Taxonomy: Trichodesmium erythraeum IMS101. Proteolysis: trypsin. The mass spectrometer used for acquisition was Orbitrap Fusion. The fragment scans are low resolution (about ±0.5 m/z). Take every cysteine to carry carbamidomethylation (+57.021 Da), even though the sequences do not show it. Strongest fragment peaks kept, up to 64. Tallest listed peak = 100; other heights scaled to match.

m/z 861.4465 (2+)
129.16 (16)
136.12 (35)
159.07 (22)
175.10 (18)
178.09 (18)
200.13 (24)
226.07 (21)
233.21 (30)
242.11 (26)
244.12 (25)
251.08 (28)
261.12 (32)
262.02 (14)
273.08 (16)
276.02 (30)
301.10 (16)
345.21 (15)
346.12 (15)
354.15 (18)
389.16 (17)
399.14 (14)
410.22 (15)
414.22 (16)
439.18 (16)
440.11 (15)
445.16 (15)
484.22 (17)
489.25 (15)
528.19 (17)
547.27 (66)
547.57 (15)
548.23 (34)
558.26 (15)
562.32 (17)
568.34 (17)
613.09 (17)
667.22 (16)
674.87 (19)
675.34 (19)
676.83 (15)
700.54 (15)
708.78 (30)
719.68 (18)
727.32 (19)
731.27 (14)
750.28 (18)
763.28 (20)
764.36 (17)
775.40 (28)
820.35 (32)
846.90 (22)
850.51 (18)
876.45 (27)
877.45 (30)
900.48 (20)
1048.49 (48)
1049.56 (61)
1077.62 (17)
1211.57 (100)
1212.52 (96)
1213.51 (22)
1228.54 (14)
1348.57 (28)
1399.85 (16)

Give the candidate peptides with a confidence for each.
LFLHYGDLTDGTTLR
Conf.: very strong, 99%

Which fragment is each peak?
* 175.10 = y1
* 389.16 = y3
* 547.27 = y5
* 763.28 = y7
* 876.45 = y8
* 1048.49 = y10
* 1211.57 = y11
* 1348.57 = y12
* 674.87 = y12(2+)
* 261.12 = b2
* 731.27 = b6
* 233.21 = a2
* 346.12 = a3
* 136.12 = Y immonium
* 1212.52 = y11 iso1

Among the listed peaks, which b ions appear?
b2 and b6.

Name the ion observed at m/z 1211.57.
The ion at m/z 1211.57 is y11, corresponding to the last 11 residues (YGDLTDGTTLR), charge 1+.

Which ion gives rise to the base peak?
Peak m/z 1211.57 -> y11: the last 11 residues (YGDLTDGTTLR), charge 1+.

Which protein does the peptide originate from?
GDP-mannose 4,6-dehydratase (gmd, Q118X8), residues 60 to 74.